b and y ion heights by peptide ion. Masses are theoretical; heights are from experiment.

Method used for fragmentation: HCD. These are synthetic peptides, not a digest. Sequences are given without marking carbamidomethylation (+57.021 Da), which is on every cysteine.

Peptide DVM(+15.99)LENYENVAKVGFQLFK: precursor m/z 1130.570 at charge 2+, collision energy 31
```
147.113:11 = y1
215.103:18 = b2
294.181:33 = y2
362.138:100 = b3
407.265:20 = y3
475.222:25 = b4
535.324:13 = y4
604.265:20 = b5
625.866:1 = y11^2+
682.392:10 = y5
718.308:8 = b6
739.414:62 = y6
771.919:4 = y13^2+
789.877:1 = b14^2+
828.941:11 = y14^2+
838.482:41 = y7
881.371:15 = b7
893.462:9 = y15^2+
927.441:2 = b16^2+
950.004:11 = y16^2+
966.577:27 = y8
983.983:2 = b17^2+
1010.414:4 = b8
1023.522:10 = y17^2+
1037.614:49 = y9
1073.056:3 = y18^2+
1124.456:2 = b9
1136.683:16 = y10
1223.525:11 = b10
1250.726:27 = y11
1294.562:3 = b11
1379.768:27 = y12
1521.725:6 = b13
1542.832:18 = y13
1578.747:2 = b14
1656.874:24 = y14
1785.917:13 = y15
1899.001:4 = y16
1966.958:1 = b17
```

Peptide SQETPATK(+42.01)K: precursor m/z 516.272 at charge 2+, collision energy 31
```
147.113:11 = y1
216.098:70 = b2
293.682:8 = y5^2+
317.218:15 = y2
345.140:19 = b3
418.266:13 = y3
446.188:6 = b4
489.303:6 = y4
586.356:100 = y5
687.404:35 = y6
816.446:60 = y7
```

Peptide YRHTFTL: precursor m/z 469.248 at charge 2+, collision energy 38
```
132.102:45 = y1
233.150:100 = y2
279.643:75 = b4^2+
320.172:51 = b2
353.177:31 = b5^2+
403.701:28 = b6^2+
457.231:68 = b3
558.278:79 = b4
705.347:61 = b5
806.394:20 = b6
```

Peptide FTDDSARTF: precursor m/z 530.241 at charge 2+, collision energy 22
```
166.086:4 = y1
249.123:46 = b2
267.134:4 = y2
364.150:6 = b3
406.183:1 = y7^2+
423.235:4 = y3
447.701:8 = b8^2+
456.707:10 = y8^2+
479.177:7 = b4
494.272:8 = y4
566.209:3 = b5
581.304:14 = y5
696.331:18 = y6
793.348:7 = b7
811.358:100 = y7
894.395:6 = b8
912.406:27 = y8
```

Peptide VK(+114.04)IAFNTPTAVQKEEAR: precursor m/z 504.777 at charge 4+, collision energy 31
```
175.119:4 = y1
188.103:3 = y3^2+
246.156:5 = y2
316.672:3 = y5^2+
342.214:8 = b2
375.199:10 = y3
376.872:16 = y10^3+
380.701:3 = y6^2+
394.227:2 = b6^2+
410.554:2 = y11^3+
430.235:10 = y7^2+
444.751:5 = b7^2+
455.298:4 = b3
465.754:20 = y8^2+
493.277:2 = b8^2+
504.241:22 = y4
516.278:26 = y9^2+
521.271:19 = y14^3+
526.335:15 = b4
564.804:100 = y10^2+
615.328:14 = y11^2+
632.336:21 = y5
672.349:4 = y12^2+
673.403:19 = b5
745.884:2 = y13^2+
760.395:19 = y6
787.446:15 = b6
859.463:10 = y7
888.494:2 = b7
930.500:12 = y8
1031.548:7 = y9
```

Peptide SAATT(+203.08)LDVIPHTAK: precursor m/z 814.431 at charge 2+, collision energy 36
```
147.113:4 = y1
159.076:22 = b2
230.114:13 = b3
319.198:14 = y3
331.161:7 = b4
553.309:100 = y5
666.393:13 = y6
741.378:5 = b13^2+
765.462:7 = y7
880.489:23 = y8
993.573:15 = y9
```

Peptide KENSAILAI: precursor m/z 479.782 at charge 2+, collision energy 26
```
132.102:56 = y1
203.139:62 = y2
265.632:1 = b5^2+
316.223:6 = y3
322.174:6 = b6^2+
372.188:1 = b3
378.716:17 = b7^2+
414.235:6 = b8^2+
459.220:1 = b4
530.257:15 = b5
643.341:96 = b6
756.425:100 = b7
827.462:67 = b8
```